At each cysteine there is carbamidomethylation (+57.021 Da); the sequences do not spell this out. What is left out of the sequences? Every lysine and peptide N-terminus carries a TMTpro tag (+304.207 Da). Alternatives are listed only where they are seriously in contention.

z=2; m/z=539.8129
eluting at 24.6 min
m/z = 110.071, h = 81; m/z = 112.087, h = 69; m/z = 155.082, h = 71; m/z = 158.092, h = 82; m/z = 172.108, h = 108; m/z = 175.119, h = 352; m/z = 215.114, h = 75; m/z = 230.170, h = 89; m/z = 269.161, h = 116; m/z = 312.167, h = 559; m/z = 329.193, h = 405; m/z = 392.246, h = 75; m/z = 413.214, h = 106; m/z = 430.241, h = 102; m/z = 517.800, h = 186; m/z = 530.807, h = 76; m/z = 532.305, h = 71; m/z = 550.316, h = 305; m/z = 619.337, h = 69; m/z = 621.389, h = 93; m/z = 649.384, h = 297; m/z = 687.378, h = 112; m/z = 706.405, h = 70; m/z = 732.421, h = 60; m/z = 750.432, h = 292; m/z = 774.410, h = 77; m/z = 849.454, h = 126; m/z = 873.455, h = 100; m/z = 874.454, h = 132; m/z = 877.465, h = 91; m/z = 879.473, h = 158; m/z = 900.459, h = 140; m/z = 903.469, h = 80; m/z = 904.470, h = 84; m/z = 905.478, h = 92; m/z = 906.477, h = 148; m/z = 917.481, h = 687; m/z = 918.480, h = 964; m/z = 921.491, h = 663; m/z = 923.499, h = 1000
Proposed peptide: SGTVTPGR
Certainty: 0.99
Calculated monoisotopic mass: 1077.6103 Da
Explained intensity: 37%
Backbone bonds with an ion: 5 of 7
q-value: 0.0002
Source protein: Neuronal growth regulator 1 (Negr1, Q80Z24)
Location: 226-233
Protein's organism: Mus musculus
Order not shown by the fragments: G2-T3, P6-G7
Fragment matches: imm(R-NH3) (112.087); y1-NH3 (158.092); y1 (175.119); y2-NH3 (215.114); y3-NH3 (312.167); y3 (329.193); b1 (392.246); y4-NH3 (413.214); y4 (430.241); prec-H2O++ (530.807); b3-H2O (532.305); b3 (550.316); a4 (621.389); b4 (649.384); y7 (687.378); b5-H2O (732.421); b5 (750.432)

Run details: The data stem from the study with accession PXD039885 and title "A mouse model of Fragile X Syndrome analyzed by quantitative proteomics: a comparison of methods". Sample organism: Mus musculus. Recorded for this sample: material: cerebellum; tmt mix: wild type and Fmr1 knockout. The digest was prepared with trypsin. The instrument was Orbitrap Eclipse, and the fragmentation method was HCD.